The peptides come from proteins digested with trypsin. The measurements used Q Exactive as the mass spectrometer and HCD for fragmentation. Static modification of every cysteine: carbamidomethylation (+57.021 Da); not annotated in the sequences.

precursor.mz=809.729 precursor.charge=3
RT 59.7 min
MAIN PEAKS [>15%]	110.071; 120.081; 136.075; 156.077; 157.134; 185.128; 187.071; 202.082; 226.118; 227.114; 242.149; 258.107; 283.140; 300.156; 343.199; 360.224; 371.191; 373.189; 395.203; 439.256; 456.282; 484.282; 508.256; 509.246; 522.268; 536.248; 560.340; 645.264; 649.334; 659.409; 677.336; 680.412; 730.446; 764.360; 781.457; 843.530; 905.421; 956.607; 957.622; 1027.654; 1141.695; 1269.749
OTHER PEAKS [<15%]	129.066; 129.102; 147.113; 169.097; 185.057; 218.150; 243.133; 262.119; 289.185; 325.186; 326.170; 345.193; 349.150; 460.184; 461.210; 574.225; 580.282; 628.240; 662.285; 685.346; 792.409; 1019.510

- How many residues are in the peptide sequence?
  23 amino acid residues.

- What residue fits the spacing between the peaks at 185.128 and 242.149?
  Delta = 57.021; match: glycine (G) (residue mass 57.021).

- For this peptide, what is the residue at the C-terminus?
  Histidine (H)

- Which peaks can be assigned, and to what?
  * 156.08 = y1 +H
* 227.11 = y2 +A
* 395.20 = y4 +PA
* 509.25 = y5 +N
* 580.28 = y6 +A
* 677.34 = y7 +P
* 905.42 = y9 +NN
* 185.13 = b2 +LA
* 242.15 = b3 +G
* 371.19 = b4 +E
* 1019.51 = b10
* 157.13 = a2
* 343.20 = a4
* 226.12 = internal PGA
* 258.11 = internal AGE
* 283.14 = internal NPA
* 300.16 = internal GEI
* 373.19 = internal PGAF
* 522.27 = internal PANPAA
* 536.25 = internal PGAFY
* 649.33 = internal PGAFYI
* 110.07 = H immonium
* 120.08 = F immonium
* 136.08 = Y immonium

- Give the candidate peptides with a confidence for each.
  LAGEIPGAFYIDQFNNPANPAAH, 0.99

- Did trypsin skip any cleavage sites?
  None were missed.

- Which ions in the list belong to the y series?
  y1, y2, y4, y5, y6, y7 and y9.

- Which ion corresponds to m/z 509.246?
  The ion y5 accounts for m/z 509.246: the last 5 residues (NPAAH), charge 1+.

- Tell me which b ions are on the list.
  b2, b3, b4 and b10.